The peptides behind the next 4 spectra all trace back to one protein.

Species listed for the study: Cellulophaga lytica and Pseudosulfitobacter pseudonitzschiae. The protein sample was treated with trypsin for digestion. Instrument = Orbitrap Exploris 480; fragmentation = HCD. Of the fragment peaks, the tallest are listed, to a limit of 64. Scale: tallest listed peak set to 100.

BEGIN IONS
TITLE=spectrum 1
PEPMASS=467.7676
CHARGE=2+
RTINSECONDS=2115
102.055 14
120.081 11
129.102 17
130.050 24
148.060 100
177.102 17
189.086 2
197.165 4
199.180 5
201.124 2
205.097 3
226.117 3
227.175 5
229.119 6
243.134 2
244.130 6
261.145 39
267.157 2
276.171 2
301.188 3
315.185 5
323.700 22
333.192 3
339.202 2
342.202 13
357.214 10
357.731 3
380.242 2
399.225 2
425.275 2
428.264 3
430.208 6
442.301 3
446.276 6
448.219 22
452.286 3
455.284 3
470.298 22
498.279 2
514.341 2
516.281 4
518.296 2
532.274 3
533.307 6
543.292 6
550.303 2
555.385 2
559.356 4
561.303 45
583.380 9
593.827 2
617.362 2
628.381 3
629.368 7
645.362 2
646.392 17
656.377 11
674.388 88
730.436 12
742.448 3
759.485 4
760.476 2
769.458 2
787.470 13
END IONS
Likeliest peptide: GFKDLLLE
Assignment confidence: 99%
Ion assignments:
| m/z | ion |
|---|---|
| 148.060 | y1 |
| 674.388 | b6 |
| 561.303 | b5 |
| 261.145 | y2 |
| 130.050 | y1-H2O |
| 470.298 | KDLL internal |
| 448.219 | b4 |
| 646.392 | a6 |
| 177.102 | a2 |
| 102.055 | immonium E |
| 342.202 | DLL internal |
| 787.470 | b7 |
| 730.436 | y6 |
| 656.377 | b6-H2O |
| 120.081 | immonium F |
| 357.214 | KDL internal |
| 533.307 | a5 |
| 229.119 | DL internal |
| 543.292 | b5-H2O |
| 430.208 | b4-H2O |
| 244.130 | KD internal |
| 315.185 | b3-H2O |
| 199.180 | LL-CO internal |
| 227.175 | LL internal |
| 455.284 | DLLL internal |
| 333.192 | b3 |
| 205.097 | b2 |
| 243.134 | y2-H2O |
| 201.124 | DL-CO internal |
| 769.458 | b7-H2O |
| 276.171 | FK internal |

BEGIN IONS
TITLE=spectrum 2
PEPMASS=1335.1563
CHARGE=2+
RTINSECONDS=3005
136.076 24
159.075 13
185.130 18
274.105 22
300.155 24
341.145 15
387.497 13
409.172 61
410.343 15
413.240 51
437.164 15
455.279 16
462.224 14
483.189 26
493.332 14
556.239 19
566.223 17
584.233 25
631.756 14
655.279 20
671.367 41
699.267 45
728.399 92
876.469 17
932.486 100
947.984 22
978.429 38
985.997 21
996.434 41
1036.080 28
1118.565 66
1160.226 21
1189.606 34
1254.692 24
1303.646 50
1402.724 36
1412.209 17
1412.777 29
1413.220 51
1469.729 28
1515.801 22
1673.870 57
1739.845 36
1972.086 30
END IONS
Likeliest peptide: TDGYFDPTVGTLVNAWGFGPGEQIK
Assignment confidence: 99%
Ion assignments:
| m/z | ion |
|---|---|
| 932.486 | y9 |
| 728.399 | y7 |
| 1118.565 | y10 |
| 409.172 | a4 |
| 1673.870 | y16 |
| 1303.646 | y12 |
| 699.267 | b6 |
| 671.367 | y6 |
| 996.434 | b9 |
| 978.429 | b9-H2O |
| 1402.724 | y13 |
| 1189.606 | y11 |
| 483.189 | DGYF internal |
| 584.233 | b5 |
| 136.076 | immonium Y |
| 1515.801 | y14 |
| 274.105 | b3 |
| 556.239 | a5 |
| 566.223 | b5-H2O |
| 341.145 | GPGE internal |
| 437.164 | b4 |

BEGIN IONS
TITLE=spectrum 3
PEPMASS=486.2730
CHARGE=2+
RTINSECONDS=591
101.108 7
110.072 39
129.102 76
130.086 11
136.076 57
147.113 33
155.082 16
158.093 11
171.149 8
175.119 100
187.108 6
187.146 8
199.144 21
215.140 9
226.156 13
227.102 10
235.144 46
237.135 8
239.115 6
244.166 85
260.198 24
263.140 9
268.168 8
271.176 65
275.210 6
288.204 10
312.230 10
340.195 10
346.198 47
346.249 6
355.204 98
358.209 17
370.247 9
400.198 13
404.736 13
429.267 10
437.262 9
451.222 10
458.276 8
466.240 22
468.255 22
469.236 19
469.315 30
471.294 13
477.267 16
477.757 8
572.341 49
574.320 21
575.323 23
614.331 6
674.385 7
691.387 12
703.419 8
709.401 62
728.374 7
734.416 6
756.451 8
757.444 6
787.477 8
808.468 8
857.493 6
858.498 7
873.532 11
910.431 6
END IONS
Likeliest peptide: YVHTLNPK
Assignment confidence: 90%
Ion assignments:
| m/z | ion |
|---|---|
| 355.204 | y6 2+ |
| 244.166 | y2 |
| 129.102 | y1-H2O |
| 709.401 | y6 |
| 136.076 | immonium Y |
| 572.341 | y5 |
| 346.198 | y6-H2O 2+ |
| 235.144 | a2 |
| 110.072 | immonium H |
| 147.113 | y1 |
| 466.240 | HTLN internal |
| 358.209 | y3 |
| 477.267 | prec-H2O 2+ |
| 471.294 | y4 |
| 404.736 | y7 2+ |
| 400.198 | b3 |
| 226.156 | y2-H2O |
| 691.387 | y6-H2O |
| 130.086 | y1-NH3 |
| 215.140 | TL internal |
| 263.140 | b2 |
| 808.468 | y7 |
| 477.757 | prec-NH3 2+ |
| 237.135 | VH internal |
| 187.146 | TL-CO internal |
| 728.374 | b6 |
| 101.108 | immonium K |
| 239.115 | HT internal |
| 614.331 | b5 |

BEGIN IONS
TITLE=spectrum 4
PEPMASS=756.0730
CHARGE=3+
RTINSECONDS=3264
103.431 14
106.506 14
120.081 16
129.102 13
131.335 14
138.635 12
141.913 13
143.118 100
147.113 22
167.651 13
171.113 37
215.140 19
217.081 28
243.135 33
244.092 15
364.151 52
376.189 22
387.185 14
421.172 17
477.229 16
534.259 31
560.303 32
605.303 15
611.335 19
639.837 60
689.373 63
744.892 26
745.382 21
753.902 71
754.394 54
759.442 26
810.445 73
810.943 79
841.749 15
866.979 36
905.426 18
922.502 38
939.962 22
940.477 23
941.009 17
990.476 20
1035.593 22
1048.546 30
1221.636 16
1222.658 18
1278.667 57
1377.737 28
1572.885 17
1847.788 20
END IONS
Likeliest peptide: GITDFLIEVGGEIYAKGENLK
Assignment confidence: 99%
Ion assignments:
| m/z | ion |
|---|---|
| 143.118 | a2 |
| 810.943 | y15 2+ M+1 |
| 810.445 | y15 2+ |
| 753.902 | y14 2+ |
| 689.373 | y13 2+ |
| 639.837 | y12 2+ |
| 1278.667 | y12 |
| 364.151 | TDF internal |
| 922.502 | y8 |
| 171.113 | b2 |
| 866.979 | y16 2+ |
| 243.135 | IE internal |
| 560.303 | y5 |
| 534.259 | b5 |
| 1048.546 | y19 2+ |
| 1377.737 | y13 |
| 217.081 | TD internal |
| 759.442 | y7 |
| 744.892 | y14-H2O 2+ |
| 376.189 | DFL internal |
| 147.113 | y1 |
| 1035.593 | y9 |
| 745.382 | y14-NH3 2+ |
| 215.140 | IT internal |
| 611.335 | y11 2+ |
| 120.081 | immonium F |
| 1221.636 | y11 |
| 244.092 | EN internal |
| 387.185 | b4 |
| 129.102 | y1-H2O |

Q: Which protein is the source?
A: FAD:protein FMN transferase (Celly_0623, F0RB56, Cellulophaga lytica).

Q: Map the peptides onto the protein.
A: TDGYFDPTVGTLVNAWGFGPGEQIK (112-136), GITDFLIEVGGEIYAKGENLK (193-213), YVHTLNPK (263-270), GFKDLLLE (337-344).

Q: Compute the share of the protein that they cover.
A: They cover 62 of 344 residues (18%).